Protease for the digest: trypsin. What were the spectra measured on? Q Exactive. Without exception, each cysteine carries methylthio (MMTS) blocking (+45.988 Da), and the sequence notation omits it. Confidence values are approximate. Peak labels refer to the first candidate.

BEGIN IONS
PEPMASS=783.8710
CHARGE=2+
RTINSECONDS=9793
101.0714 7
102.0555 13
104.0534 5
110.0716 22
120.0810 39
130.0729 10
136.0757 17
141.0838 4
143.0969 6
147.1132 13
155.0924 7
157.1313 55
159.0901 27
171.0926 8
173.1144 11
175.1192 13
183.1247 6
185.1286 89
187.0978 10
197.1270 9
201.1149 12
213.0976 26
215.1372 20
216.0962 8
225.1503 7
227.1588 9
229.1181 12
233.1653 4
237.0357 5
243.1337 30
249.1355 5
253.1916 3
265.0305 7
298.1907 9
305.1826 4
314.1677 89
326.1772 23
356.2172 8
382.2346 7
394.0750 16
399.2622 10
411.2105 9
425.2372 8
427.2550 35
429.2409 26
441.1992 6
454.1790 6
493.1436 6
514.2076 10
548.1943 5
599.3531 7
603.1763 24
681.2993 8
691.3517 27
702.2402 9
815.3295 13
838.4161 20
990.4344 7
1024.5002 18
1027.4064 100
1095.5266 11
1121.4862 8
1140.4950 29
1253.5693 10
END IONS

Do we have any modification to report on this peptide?
Modifications to report: none.

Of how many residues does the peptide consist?
Number of residues: 14.

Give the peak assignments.
147.1132	y1 +K
305.1826	y3 +SA
454.1790	y4 +C
603.1763	y5 +C
702.2402	y6 +V
815.3295	y7 +L
1027.4064	y9 +PD
514.2076	y9^2+
1140.4950	y10 +L
1253.5693	y11 +I
185.1286	b2 +AL
314.1677	b3 +E
427.2550	b4 +I
157.1313	a2
399.2622	a4
215.1372	int. LE-CO
229.1181	int. DL
237.0357	int. CS
243.1337	int. LE
356.2172	int. LEI
425.2372	int. PDLV
102.0555	imm(E)

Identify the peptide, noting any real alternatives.
ALEILPDLVCCSAK
Confidence: very strong, 99%